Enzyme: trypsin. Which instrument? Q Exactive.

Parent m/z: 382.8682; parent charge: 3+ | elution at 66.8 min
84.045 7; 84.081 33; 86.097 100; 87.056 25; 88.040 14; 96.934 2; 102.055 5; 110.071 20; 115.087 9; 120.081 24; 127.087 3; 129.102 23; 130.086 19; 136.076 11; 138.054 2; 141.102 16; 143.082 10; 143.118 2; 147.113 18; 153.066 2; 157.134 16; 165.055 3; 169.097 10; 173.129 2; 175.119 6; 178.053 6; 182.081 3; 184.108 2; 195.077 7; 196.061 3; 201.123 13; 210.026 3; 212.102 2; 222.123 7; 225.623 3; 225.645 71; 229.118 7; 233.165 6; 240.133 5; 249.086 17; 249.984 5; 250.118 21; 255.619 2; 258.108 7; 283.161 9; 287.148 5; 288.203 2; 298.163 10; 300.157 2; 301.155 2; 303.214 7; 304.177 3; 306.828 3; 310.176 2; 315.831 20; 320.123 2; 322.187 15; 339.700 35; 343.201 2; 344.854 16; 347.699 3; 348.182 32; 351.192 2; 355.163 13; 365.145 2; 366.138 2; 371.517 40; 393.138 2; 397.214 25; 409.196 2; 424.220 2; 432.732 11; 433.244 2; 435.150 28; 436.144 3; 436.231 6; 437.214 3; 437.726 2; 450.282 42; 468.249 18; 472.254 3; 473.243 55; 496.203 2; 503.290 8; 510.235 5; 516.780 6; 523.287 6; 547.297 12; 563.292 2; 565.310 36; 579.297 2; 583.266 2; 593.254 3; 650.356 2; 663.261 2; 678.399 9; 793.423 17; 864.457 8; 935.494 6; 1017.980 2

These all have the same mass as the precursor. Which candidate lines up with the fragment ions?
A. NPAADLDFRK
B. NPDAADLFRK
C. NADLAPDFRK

Answer: A

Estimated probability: 0.99
Matched peaks: 84.081: immonium K-17, 86.097: immonium L/I, 87.056: a1, 88.040: immonium D, 115.087: internal AA-28, 120.081: immonium F, 129.102: y1-18, 130.086: y1-17, 141.102: internal PA-28, 143.082: internal AA, 147.113: y1, 169.097: internal PA, 184.108: a2, 195.077: b2-17, 201.123: internal DL-28, 212.102: b2, 225.645: y3^2, 229.118: internal DL, 240.133: internal PAA, 258.108: internal AAD, 283.161: y4^2, 300.157: internal ADL, 303.214: y2, 304.177: internal FR, 339.700: y5^2, 344.854: y9^3, 355.163: internal PAAD, 397.214: y6^2, 424.220: y7-17^2, 432.732: y7^2, 450.282: y3, 468.249: y8^2, 516.780: y9^2, 547.297: y4-18, 565.310: y4, 678.399: y5, 793.423: y6, 864.457: y7, 935.494: y8